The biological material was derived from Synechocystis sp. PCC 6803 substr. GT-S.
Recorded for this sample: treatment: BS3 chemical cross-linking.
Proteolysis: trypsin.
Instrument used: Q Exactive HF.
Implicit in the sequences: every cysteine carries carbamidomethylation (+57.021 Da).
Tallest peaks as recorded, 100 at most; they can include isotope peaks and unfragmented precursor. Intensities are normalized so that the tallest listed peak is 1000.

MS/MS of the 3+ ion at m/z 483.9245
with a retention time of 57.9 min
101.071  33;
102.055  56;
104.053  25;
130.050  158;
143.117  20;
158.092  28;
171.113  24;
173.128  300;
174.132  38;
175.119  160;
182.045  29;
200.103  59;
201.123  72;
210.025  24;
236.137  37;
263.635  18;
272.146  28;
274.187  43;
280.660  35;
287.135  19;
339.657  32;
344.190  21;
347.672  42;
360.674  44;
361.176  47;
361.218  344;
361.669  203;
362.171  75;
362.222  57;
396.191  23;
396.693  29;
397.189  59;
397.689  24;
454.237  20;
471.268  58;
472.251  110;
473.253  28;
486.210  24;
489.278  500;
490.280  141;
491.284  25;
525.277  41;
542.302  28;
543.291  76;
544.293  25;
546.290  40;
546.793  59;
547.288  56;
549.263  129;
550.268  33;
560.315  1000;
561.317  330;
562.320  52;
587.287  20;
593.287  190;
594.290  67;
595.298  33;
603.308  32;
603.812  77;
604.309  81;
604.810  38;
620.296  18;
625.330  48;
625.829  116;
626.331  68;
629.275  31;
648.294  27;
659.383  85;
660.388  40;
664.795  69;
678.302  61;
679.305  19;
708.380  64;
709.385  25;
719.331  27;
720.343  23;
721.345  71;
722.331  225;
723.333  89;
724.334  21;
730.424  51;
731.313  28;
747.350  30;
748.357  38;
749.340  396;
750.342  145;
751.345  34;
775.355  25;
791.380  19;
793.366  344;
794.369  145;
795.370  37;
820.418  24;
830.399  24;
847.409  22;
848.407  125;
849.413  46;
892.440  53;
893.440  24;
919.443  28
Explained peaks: 175.119: y1 +R, 274.187: y2 +V, 361.218: y3 +S, 489.278: y4 +Q, 560.315: y5 +A, 280.660: y5++, 659.383: y6 +V, 730.424: y7 +A, 546.290: y10++ +PIE[Cation:Na], 625.330: y12++ +GT, 201.123: b2 +SL, 791.380: b8, 158.092: y1-NH3, 344.190: y3-NH3, 471.268: y4-H2O, 472.251: y4-NH3, 236.137: y4-H2O++, 542.302: y5-H2O, 543.291: y5-NH3, 272.146: y5-NH3++, 173.128: a2, 143.117: int(LG-CO), 171.113: int(LG), 200.103: int(AQ), 287.135: int(AQS), 362.171: int(PIE[Cation:Na]), 603.308: int(PIE[Cation:Na]AVA), 101.071: Q immonium, 174.132: a2 isotope, 362.222: y3 isotope, 473.253: y4-NH3 isotope, 490.280: y4 isotope, 491.284: y4 2nd isotope, 544.293: y5-NH3 isotope, 561.317: y5 isotope, 562.320: y5 2nd isotope, 660.388: y6 isotope
Ranking:
1. SLGTPIEAVAQSVR and a sodium ion in place of a proton (+21.982 Da), position not fixed by the fragments (strong)
Species: Synechocystis sp. | Precursor neutral mass: 1448.752 Da